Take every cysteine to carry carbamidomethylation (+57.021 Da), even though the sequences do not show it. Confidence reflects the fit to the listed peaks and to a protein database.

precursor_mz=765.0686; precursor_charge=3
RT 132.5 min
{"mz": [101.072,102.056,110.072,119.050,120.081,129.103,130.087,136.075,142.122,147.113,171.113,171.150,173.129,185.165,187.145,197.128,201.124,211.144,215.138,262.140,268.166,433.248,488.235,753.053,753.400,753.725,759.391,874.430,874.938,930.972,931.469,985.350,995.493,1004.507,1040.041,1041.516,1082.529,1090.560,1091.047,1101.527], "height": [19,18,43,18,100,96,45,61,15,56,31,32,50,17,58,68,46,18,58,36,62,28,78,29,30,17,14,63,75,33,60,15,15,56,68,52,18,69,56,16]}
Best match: ITAFIVERDFGGVTNGKPEDK - 90%
Modified residues: none | Matched intensity: 72% | Backbone bonds with an ion: 8 of 20 | Taxon: Homo sapiens | Precursor neutral mass: 2292.184 Da
Assigned peaks: [(102.056, "immonium E"), (120.081, "immonium F"), (129.103, "y1-H2O"), (130.087, "y1-NH3"), (147.113, "y1"), (173.129, "internal VT-CO"), (187.145, "a2"), (197.128, "b2-H2O"), (201.124, "internal VT"), (215.138, "b2"), (262.140, "y2"), (268.166, "b3-H2O"), (433.248, "b4"), (488.235, "y4"), (759.391, "parent-NH3^3"), (874.430, "y16^2"), (874.938, "y16^2 isotope"), (930.972, "y17^2"), (931.469, "y17^2 isotope"), (995.493, "y18-H2O^2"), (1004.507, "y18^2"), (1040.041, "y19^2"), (1090.560, "y20^2")]

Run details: Organism of origin: Homo sapiens. Recorded for this sample: method: Q Exactive, LC-MS/MS. Digestion protease: trypsin. Peptide fragmentation: HCD.